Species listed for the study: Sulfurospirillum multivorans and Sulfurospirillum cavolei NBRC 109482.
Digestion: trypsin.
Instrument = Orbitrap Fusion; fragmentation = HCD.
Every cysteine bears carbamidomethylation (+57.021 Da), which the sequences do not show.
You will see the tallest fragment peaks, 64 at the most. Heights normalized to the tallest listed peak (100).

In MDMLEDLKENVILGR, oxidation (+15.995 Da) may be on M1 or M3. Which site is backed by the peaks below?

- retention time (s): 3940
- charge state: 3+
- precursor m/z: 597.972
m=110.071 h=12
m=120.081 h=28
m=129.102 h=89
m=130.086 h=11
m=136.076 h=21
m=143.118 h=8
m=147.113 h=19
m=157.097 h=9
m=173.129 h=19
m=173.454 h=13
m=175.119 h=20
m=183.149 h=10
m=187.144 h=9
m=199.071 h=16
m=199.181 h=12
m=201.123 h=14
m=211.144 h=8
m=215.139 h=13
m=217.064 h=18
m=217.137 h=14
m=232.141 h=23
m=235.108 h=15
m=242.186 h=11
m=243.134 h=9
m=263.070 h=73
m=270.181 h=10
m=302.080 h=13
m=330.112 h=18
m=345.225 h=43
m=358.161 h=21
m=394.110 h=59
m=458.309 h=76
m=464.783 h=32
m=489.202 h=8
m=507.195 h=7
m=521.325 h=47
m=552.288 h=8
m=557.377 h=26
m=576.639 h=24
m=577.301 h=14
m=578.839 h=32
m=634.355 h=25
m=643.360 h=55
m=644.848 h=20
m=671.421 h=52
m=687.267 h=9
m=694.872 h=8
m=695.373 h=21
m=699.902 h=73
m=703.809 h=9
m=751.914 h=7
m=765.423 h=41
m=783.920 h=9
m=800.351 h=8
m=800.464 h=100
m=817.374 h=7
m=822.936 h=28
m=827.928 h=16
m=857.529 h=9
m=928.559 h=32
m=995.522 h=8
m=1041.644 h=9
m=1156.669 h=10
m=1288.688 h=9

M1 fits b2 at 263.070, y13 2+ at 765.423 and y14 2+ at 822.936; the alternative, M3, fails to. The modification lies on M1, hence M[Oxidation]DMLEDLKENVILGR.

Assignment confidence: 99%
Interpreted peaks: 175.119 y1, 232.141 y2, 345.225 y3, 458.309 y4, 557.377 y5, 671.421 y6, 800.464 y7, 928.559 y8, 464.783 y8 2+, 1041.644 y9, 521.325 y9 2+, 1156.669 y10, 578.839 y10 2+, 643.360 y11 2+, 699.902 y12 2+, 765.423 y13 2+, 822.936 y14 2+, 263.070 b2, 394.110 b3, 507.195 b4, 634.355 y11-H2O 2+, 199.071 b2-CH4SO, 330.112 b3-CH4SO, 687.267 b6-CH4SO, 800.351 b7-CH4SO, 576.639 p-CH4SO 3+, 215.139 internal LE-CO, 242.186 internal LK, 243.134 internal LE, 358.161 internal LED, 489.202 internal DMLE